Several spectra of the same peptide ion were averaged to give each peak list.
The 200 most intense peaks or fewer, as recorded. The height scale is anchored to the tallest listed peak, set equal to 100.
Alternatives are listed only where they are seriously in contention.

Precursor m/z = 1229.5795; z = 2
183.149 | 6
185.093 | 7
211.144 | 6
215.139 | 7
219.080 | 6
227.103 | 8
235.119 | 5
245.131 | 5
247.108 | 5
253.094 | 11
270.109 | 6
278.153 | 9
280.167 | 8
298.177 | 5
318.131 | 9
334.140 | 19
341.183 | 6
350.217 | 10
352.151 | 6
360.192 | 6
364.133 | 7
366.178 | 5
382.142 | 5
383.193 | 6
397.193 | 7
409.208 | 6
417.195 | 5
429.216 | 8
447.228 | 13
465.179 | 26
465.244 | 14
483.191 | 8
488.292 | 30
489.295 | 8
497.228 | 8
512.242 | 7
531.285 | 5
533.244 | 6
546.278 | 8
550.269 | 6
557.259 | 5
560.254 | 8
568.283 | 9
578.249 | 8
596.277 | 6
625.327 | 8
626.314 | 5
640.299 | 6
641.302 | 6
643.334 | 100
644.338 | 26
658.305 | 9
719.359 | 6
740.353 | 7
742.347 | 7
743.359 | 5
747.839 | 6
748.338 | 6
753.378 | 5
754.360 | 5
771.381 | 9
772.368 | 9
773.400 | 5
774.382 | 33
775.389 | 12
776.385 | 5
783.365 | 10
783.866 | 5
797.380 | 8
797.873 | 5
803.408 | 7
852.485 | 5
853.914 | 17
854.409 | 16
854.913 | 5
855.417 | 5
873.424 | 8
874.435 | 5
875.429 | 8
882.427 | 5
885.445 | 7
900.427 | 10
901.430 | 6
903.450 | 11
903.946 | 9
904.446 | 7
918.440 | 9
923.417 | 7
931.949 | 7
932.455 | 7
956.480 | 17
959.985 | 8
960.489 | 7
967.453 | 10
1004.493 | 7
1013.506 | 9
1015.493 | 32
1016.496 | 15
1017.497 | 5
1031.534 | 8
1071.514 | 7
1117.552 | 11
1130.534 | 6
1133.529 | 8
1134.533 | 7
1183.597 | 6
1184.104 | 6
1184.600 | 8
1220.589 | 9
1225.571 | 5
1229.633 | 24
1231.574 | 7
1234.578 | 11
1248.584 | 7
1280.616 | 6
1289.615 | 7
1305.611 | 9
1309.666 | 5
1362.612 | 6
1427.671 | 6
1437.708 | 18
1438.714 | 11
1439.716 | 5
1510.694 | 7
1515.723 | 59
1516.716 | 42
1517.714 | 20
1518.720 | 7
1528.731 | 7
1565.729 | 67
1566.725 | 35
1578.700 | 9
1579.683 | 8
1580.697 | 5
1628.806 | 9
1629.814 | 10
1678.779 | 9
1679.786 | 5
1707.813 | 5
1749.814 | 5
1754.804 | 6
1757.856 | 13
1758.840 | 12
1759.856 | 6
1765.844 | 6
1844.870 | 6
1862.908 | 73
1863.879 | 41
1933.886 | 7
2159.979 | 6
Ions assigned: 1015.49 is y8; 488.29 is y4; 1016.50 is y8 isotope; 900.43 is y7-H2O; 1220.59 is p-H2O++; 918.44 is y7; 1578.70 is y13; 278.15 is y2; 489.30 is y4 isotope; 1579.68 is y13 isotope; 1231.57 is y10; 803.41 is y6; 1130.53 is y9; 1362.61 is y11; 901.43 is y7-H2O isotope; 1017.50 is y8 2nd isotope; 1580.70 is y13 2nd isotope
Possible peptides:
1. [Carbamidomethyl]-IEPGDVLVTDMTDPDWEPIMK [55%]
2. IEPGDVLVTD[Carbamidomethyl]MTDPDWEPIMK [15%]
3. IEPGD[Carbamidomethyl]VLVTDMTDPDWEPIMK [10%]
4. IE[Carbamidomethyl]PGDVLVTDMTDPDWEPIMK [10%]
The fragments leave the site open.
Source protein: Phosphoenolpyruvate synthase (ppsA, P23538)
Protein positions: 386-406
Probably co-isolated: MSYTLPSLPYAYDALEPHFDK/2 at m/z 1229.59, with 219.08 is b2; 382.14 is b3; 409.21 is y3; 483.19 is b4; 596.28 is b5; 772.37 is y6; 885.45 is y7; 956.48 is y8; 1071.51 is y9; 1234.58 is y10; 1305.61 is y11; 1565.73 is y13; 1765.84 is y15; 1862.91 is y16

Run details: The sample under study is from Escherichia coli. Tandem mass spectra were obtained by HCD.